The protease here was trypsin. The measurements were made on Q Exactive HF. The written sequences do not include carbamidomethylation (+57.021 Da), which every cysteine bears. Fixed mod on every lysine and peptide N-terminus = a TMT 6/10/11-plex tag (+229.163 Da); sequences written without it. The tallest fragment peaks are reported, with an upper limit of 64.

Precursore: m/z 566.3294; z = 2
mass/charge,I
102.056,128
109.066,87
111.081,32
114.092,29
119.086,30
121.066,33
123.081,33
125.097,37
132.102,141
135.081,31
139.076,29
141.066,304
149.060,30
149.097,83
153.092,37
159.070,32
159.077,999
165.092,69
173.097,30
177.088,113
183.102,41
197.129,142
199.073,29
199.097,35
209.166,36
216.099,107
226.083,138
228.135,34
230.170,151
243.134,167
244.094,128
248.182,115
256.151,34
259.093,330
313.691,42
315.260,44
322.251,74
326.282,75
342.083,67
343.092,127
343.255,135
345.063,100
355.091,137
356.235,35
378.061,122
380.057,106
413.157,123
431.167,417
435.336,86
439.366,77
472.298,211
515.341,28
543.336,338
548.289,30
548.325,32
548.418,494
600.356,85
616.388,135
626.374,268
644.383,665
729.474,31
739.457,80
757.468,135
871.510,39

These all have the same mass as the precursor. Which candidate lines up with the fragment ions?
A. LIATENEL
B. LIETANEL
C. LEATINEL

Answer: C

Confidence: very strong, 99%
Peak annotations:
imm E 102.06
y1-H2O 114.09
y1 132.10
whole tag 230.17
y2-H2O 243.13
a1 315.26
b1 343.26
b2 472.30
a3 515.34
b3 543.34
a4 616.39
b4-H2O 626.37
b4 644.38
a5 729.47
b5-H2O 739.46
b5 757.47
b6 871.51